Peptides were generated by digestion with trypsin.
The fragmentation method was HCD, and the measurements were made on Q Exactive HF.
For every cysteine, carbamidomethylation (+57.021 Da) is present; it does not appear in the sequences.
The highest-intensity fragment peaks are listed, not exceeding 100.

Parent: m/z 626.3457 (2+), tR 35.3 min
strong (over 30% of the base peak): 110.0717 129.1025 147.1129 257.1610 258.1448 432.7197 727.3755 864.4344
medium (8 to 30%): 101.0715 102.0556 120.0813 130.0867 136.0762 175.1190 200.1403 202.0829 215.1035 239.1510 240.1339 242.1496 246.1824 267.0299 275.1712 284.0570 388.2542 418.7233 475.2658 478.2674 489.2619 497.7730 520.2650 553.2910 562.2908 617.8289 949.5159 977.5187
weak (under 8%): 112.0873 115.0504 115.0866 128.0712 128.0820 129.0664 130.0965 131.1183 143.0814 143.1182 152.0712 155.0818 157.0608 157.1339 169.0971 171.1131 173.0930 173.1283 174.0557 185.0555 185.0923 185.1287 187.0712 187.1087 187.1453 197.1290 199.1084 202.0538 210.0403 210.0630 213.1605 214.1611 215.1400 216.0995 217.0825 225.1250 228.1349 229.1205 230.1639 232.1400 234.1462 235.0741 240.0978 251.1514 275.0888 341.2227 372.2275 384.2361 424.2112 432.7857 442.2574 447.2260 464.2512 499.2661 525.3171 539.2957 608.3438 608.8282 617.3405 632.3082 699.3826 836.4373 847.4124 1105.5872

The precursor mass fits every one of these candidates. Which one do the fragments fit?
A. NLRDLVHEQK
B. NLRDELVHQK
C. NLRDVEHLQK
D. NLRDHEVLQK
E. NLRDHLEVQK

C, sequence NLRDVEHLQK.

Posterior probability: 0.99
Interpreted peaks:
| m/z | ion |
|---|---|
| 101.0715 | Imm-Q |
| 102.0556 | Imm-E |
| 110.0717 | Imm-H |
| 112.0873 | Imm-R-NH3 |
| 129.1025 | y1-H2O |
| 130.0867 | y1-NH3 |
| 147.1129 | y1 |
| 187.1087 | int(DV-CO) |
| 200.1403 | a2 |
| 215.1035 | int(DV) |
| 228.1349 | b2 |
| 229.1205 | int(VE) |
| 242.1496 | int(LQ) |
| 251.1514 | int(HL) |
| 257.1610 | y2-H2O |
| 258.1448 | y2-NH3 |
| 275.1712 | y2 |
| 384.2361 | b3 |
| 388.2542 | y3 |
| 424.2112 | b7-NH3(2+) |
| 432.7197 | b7(2+) |
| 489.2619 | b8(2+) |
| 499.2661 | b4 |
| 525.3171 | y4 |
| 553.2910 | b9(2+) |
| 617.3405 | precursor-H2O(2+) |
| 617.8289 | precursor-NH3(2+) |
| 699.3826 | a6 |
| 727.3755 | b6 |
| 836.4373 | a7 |
| 847.4124 | b7-NH3 |
| 864.4344 | b7 |
| 977.5187 | b8 |
| 1105.5872 | b9 |